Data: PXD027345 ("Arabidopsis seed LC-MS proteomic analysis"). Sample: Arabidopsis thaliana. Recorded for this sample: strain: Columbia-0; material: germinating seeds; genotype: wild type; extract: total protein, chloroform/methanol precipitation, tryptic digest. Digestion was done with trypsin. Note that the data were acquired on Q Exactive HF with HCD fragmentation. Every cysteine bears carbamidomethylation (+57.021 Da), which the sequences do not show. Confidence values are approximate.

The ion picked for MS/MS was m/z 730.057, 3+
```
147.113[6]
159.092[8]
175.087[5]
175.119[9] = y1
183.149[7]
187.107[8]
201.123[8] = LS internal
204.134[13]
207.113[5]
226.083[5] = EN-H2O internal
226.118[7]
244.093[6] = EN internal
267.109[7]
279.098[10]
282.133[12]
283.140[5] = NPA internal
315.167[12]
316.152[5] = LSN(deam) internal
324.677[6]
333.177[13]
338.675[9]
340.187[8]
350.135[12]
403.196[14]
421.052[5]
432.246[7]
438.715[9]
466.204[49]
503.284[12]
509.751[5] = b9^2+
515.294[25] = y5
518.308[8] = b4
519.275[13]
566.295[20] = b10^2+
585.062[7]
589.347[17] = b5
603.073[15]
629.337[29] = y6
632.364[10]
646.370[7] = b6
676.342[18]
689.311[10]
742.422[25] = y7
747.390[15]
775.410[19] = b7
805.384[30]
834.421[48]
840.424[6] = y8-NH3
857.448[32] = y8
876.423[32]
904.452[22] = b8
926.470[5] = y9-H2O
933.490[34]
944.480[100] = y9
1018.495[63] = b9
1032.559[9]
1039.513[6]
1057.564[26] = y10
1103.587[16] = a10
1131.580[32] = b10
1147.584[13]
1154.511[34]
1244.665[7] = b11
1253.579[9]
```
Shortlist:
1. RTFLAGEENLLSN(deam)LNPAATR (99%)
Molecular formula: C94H154N28O32
Matched intensity: 48%
Bonds covered: 13 of 19
Neutral mass: 2187.149 Da
Order taken from the database: R1-L4, P16-T19